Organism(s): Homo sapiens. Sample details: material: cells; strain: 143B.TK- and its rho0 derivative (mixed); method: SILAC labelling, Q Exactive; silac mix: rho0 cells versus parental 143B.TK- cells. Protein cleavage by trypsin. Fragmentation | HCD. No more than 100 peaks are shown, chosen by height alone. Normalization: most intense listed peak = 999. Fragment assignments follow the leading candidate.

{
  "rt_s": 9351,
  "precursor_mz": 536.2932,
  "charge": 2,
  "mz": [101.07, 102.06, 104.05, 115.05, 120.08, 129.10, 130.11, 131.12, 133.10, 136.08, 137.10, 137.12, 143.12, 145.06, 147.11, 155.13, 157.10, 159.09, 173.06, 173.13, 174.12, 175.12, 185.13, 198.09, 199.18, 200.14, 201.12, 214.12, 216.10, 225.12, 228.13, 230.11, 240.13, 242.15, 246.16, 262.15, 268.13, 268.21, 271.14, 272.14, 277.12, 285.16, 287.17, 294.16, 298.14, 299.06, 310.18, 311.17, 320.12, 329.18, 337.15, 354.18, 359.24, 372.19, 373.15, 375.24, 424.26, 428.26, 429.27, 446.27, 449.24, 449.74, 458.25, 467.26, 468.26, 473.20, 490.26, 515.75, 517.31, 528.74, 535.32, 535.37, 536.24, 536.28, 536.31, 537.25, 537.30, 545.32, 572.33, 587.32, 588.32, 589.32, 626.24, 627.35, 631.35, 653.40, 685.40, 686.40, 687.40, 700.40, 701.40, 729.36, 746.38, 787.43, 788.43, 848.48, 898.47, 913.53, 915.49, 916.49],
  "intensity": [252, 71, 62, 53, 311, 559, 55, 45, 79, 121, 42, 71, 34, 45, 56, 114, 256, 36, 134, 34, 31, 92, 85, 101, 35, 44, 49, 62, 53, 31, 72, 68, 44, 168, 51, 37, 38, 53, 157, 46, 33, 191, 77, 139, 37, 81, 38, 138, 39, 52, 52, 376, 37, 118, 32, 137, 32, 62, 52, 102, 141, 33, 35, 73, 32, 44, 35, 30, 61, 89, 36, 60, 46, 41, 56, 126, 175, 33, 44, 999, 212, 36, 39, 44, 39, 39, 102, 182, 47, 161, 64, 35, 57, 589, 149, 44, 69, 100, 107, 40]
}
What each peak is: y1 +R at 175.12; y2 +S at 262.15; y3 +L at 375.24; y4 +D at 490.26; y5 +P at 587.32; y5^2+ at 294.16; y6 +L at 700.40; y7 +S at 787.43; y8 +Q at 915.49; y8^2+ at 458.25; b1 +[+43.0058]-I at 157.10; b2 +Q at 285.16; b3 +S at 372.19; y8-NH3 at 898.47; y8-H2O^2+ at 449.24; b2-NH3 at 268.13; b3-H2O at 354.18; b4-H2O at 467.26; a1 at 129.10; internal SL-CO at 173.13; internal QS-H2O at 198.09; internal SL at 201.12; internal QS at 216.10; internal QSL-H2O at 311.17; internal QSL at 329.18; immonium Q at 101.07; a1 M+1 at 130.11; y8-H2O^2+ M+1 at 449.74; b4-H2O M+1 at 468.26; y5 M+1 at 588.32; y5 M+2 at 589.32; y6 M+1 at 701.40; y7 M+1 at 788.43; y8 M+1 at 916.49
Peptide candidates:
1. [+43.0058]-IQSLPDLSR, probability 99%
Chemical formula: C45H78N14O16; Monoisotopic mass: 1070.5720 Da; Precursor error: -0.2 ppm; Share of listed intensity explained: 55%; Cleavages seen: 8 of 8; Source protein: Regulation of nuclear pre-mRNA domain-containing protein 1A (RPRD1A, Q96P16); Position in protein: 283-291; Neutral mass: 1070.572 Da